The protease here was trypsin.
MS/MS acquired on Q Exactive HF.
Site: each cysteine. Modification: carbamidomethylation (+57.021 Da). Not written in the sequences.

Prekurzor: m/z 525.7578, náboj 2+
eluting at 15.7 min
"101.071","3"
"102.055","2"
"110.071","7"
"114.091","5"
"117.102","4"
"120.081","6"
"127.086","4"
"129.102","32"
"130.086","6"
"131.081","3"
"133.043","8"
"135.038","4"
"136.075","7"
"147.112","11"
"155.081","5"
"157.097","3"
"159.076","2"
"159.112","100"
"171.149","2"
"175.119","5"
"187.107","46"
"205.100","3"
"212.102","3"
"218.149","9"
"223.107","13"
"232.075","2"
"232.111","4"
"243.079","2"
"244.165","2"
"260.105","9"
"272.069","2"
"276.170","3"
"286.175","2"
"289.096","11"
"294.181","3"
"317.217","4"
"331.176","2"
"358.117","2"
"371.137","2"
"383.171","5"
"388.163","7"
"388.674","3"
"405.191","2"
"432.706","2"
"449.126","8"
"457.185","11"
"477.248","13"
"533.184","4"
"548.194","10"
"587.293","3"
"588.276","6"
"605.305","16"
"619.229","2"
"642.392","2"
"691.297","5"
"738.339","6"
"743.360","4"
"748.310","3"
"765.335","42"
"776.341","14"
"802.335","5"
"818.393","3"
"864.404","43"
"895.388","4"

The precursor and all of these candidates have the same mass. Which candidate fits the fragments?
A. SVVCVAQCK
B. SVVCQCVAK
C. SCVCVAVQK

Candidate B, SVVCQCVAK. b and y ions with a match: 8 for A, 11 for B and 2 for C.

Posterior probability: 99%
Peak labels: {"101.071": "imm Q", "129.102": "y1-H2O", "130.086": "y1-NH3", "133.043": "imm C(cam)", "147.112": "y1", "159.112": "a2", "187.107": "b2", "218.149": "y2", "232.111": "int. VC-CO", "260.105": "int. VC", "286.175": "b3", "289.096": "int. CQ", "317.217": "y3", "383.171": "y6++", "388.163": "int. VCQ", "432.706": "y7++", "449.126": "int. CQC", "477.248": "y4", "548.194": "int. VCQC", "588.276": "y5-NH3", "605.305": "y5", "748.310": "y6-NH3", "765.335": "y6", "864.404": "y7"}